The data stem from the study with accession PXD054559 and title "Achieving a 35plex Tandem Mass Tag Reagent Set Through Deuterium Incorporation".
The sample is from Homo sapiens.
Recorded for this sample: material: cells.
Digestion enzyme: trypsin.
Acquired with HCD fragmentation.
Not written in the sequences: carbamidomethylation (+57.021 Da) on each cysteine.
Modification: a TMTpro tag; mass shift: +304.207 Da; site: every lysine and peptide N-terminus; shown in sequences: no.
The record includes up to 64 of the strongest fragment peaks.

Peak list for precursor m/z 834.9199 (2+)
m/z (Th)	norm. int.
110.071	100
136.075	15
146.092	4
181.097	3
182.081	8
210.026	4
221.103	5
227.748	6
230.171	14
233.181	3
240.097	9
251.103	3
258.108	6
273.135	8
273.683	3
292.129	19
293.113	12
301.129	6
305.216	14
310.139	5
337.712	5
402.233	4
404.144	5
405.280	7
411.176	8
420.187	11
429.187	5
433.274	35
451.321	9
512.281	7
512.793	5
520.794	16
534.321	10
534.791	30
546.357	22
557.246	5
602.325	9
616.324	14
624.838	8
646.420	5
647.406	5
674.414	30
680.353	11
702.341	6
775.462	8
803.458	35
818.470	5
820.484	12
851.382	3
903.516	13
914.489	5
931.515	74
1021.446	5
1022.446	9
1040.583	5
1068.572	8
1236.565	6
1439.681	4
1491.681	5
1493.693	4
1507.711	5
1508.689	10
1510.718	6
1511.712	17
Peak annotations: 110.071 [immonium H], 136.075 [immonium Y], 182.081 [y1], 240.097 [int QE-H2O], 258.108 [int QE], 273.135 [int HY-CO], 292.129 [y2-H2O], 293.113 [y2-NH3], 301.129 [int HY], 305.216 [intact tag], 310.139 [y2], 405.280 [a1], 420.187 [y3-H2O], 429.187 [int QHY], 433.274 [b1], 534.791 [b6++], 546.357 [b2], 557.246 [int QHYQ], 616.324 [b7++], 646.420 [a3], 674.414 [b3], 680.353 [b8++], 775.462 [a4], 803.458 [b4], 903.516 [a5], 914.489 [b5-NH3], 931.515 [b5], 1040.583 [a6], 1068.572 [b6], 1236.565 [y9]
Hits:
* QLQEQHYQQY, probability 0.99
Theoretical neutral mass: 1667.8228 Da
Mass error: +1.5 ppm
Explained intensity: 70%
Cleavages seen: 9 of 9
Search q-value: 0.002
From protein: Golgi resident protein GCP60 (ACBD3, Q9H3P7)
Location: 279-288
Taxon: Homo sapiens
Cleavage: one end was not made by the enzyme
Order not fixed by the main ion series: none